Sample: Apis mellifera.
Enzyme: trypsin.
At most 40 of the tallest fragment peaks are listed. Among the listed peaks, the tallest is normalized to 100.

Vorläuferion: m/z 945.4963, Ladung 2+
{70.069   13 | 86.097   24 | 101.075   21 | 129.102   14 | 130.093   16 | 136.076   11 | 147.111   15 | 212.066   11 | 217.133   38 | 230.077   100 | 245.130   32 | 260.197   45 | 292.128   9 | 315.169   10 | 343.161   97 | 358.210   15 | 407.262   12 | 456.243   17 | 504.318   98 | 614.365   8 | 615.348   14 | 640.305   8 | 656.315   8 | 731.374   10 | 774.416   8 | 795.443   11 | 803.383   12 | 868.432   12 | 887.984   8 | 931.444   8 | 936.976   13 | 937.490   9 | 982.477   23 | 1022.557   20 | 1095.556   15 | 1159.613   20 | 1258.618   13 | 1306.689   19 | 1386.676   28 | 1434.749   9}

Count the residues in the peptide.
Its length is 15 residues.

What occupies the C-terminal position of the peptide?
Lysine, symbol K.

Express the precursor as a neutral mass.
1888.978 Da, which is the difference m/z − 1.00728 multiplied by 2.

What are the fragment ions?
147.111 -> y1+, 260.197 -> y2+, 407.262 -> y3+, 504.318 -> y4+, 795.443 -> y6+, 1022.557 -> y8+, 1159.613 -> y9+, 1306.689 -> y10+, 1434.749 -> y11+, 774.416 -> y12++, 887.984 -> y14++, 230.077 -> b2+, 343.161 -> b3+, 456.243 -> b4+, 731.374 -> b6+, 868.432 -> b7+, 982.477 -> b8+, 1095.556 -> b9+, 1258.618 -> b10+, 1386.676 -> b11+, 129.102 -> y1-H2O+, 615.348 -> y5-NH3+, 212.066 -> b2-H2O+, 315.169 -> a3+, 936.976 -> parent-NH3++, 217.133 -> int(PF-CO), 245.130 -> int(PF), 292.128 -> int(YQ), 358.210 -> int(PFL), 86.097 -> Imm-L/I, 136.076 -> Imm-Y, 937.490 -> parent-NH3++ M+1

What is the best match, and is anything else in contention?
  DNLLQFHNIYQPFLK [confident, 99%]

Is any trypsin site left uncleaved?
The peptide contains none.

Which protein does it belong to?
Multiple inositol polyphosphate phosphatase 1 (LOC724619, A0A7M7MSW0), residues 233 to 247.

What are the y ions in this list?
y1, y2, y3, y4, y6, y8, y9, y10, y11, y12 and y14.

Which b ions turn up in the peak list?
b2, b3, b4, b6, b7, b8, b9, b10 and b11.